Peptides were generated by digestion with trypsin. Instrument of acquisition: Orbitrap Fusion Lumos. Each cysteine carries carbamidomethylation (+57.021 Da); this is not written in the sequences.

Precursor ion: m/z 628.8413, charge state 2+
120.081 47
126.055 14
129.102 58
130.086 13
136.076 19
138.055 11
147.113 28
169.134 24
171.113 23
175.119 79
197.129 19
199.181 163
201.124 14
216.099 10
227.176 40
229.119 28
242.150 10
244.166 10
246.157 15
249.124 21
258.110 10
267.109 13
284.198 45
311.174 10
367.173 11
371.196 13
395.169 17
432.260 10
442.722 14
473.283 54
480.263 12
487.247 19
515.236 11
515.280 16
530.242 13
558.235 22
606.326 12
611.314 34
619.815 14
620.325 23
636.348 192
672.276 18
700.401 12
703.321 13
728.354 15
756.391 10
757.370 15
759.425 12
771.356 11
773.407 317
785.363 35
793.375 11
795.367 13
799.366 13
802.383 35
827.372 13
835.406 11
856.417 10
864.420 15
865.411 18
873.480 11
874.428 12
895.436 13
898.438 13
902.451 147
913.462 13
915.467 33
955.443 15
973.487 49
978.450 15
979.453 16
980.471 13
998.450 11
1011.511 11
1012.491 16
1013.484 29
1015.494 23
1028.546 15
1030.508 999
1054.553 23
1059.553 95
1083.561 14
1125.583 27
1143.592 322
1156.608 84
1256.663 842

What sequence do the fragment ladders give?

The 2+ precursor at m/z 628.8413 corresponds to a neutral mass of 1255.668 Da.

For the y series, read from the C-terminus and start from water plus a proton (19.018):
y1 175.119: +156.101 = R
y2 246.157: +71.038 = A
y4 473.283: +227.126 = possibly A + R, or L/I + N, or Q + V (order not shown)
y5 636.348: +163.065 = Y
y6 773.407: +137.059 = H
y7 902.451: +129.044 = E
y8 973.487: +71.036 = A
y9 1030.508: +57.021 = G
y10 1143.592: +113.084 = L/I
Final y -> MH+: 113.08 = L/I

b ions in order from the N-terminus, measured from a proton (1.007):
b2 227.176: +226.169 = a mass that would fit L/I + L/I
b3 284.198: +57.022 = G
b(n) 898.438: +614.240 = a gap (residues unknown)
The last b ion falls 340.23 short of MH+ minus water, which corresponds to a gap (residues unknown)

The complement of y 473.283 lies 114.04 from b 898.438: N
The complement of y 246.157 lies 113.09 from b 898.438: L/I

Spectrum assigned to IIGAEHYNIAR (calc. 1255.667 Da). The steps do not tell L from I, so the letters chosen there are not shown by the ladders.

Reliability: high
Assigned peaks:
m/z 175.119: y1 +R
m/z 246.157: y2 +A
m/z 473.283: y4 +NI
m/z 636.348: y5 +Y
m/z 773.407: y6 +H
m/z 902.451: y7 +E
m/z 973.487: y8 +A
m/z 487.247: y8^2
m/z 1030.508: y9 +G
m/z 1143.592: y10 +I
m/z 227.176: b2 +II
m/z 284.198: b3 +G
m/z 311.174: b6^2 +AEH
m/z 898.438: b8 +YN
m/z 442.722: y7-H2O^2
m/z 1012.491: y9-H2O
m/z 1013.484: y9-NH3
m/z 1125.583: y10-H2O
m/z 199.181: a2
m/z 620.325: precursor-NH3^2
m/z 171.113: internal IG
m/z 242.150: internal IGA
m/z 258.110: internal GAE
m/z 267.109: internal EH
m/z 371.196: internal IGAE
m/z 395.169: internal GAEH
m/z 136.076: imm Y